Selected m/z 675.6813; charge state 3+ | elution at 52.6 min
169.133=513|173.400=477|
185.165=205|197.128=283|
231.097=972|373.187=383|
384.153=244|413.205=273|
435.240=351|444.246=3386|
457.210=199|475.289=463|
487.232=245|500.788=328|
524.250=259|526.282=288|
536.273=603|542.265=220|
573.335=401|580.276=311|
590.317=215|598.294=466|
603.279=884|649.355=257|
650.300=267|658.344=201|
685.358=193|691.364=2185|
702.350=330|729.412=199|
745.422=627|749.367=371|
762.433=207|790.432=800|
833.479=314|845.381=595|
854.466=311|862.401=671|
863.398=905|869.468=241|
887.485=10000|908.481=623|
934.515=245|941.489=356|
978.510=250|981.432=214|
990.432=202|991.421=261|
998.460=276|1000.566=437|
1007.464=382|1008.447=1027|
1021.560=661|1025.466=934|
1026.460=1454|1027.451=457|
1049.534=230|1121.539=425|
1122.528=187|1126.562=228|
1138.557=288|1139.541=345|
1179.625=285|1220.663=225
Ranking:
- AGNNAITYGYLPVTDLSQK, 90%
Mods: none
Molecular formula: C90H141N23O30
Error: +0.3 ppm
Cleavages seen: 8 of 18
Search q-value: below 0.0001
Protein: Periplasmic oligopeptide-binding protein (oppA, A0A0D8FXN5)
Residues: 314-332
Taxon: Ferrimicrobium acidiphilum
Neutral mass: 2024.022 Da
Labelled peaks: 887.49 y(8), 444.25 y(8)^2, 691.36 y(6), 1008.45 b(10)-NH3, 1025.47 b(10), 790.43 y(7), 862.40 b(9), 845.38 b(9)-NH3, 169.13 int(PV-CO), 475.29 y(4), 1000.57 y(9), 1121.54 b(11)-NH3, 1007.46 b(10)-H2O, 435.24 y(8)-H2O^2, 500.79 y(9)^2, 1138.56 b(11), 197.13 int(PV), 413.21 int(PVTD), 524.25 b(6)-NH3, 384.15 int(YGY), 869.47 y(8)-H2O, 1220.66 y(11), 590.32 y(5)
Apparently also in the isolation window: ATSASTALLPEYK (2+, m/z 676.36): 536.27 y(4), 649.36 y(5), 833.48 y(7), 1021.56 y(9), 1179.63 y(11)

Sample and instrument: The sample was sourced from Ferrimicrobium acidiphilum DSM 19497. Recorded for this sample: run type: fraction series; strain: DSM 19497; material: cells; fraction: basic reverse phase fraction 01. The proteins had been digested by trypsin. For these measurements the instrument was Orbitrap Fusion and fragmentation was done by HCD.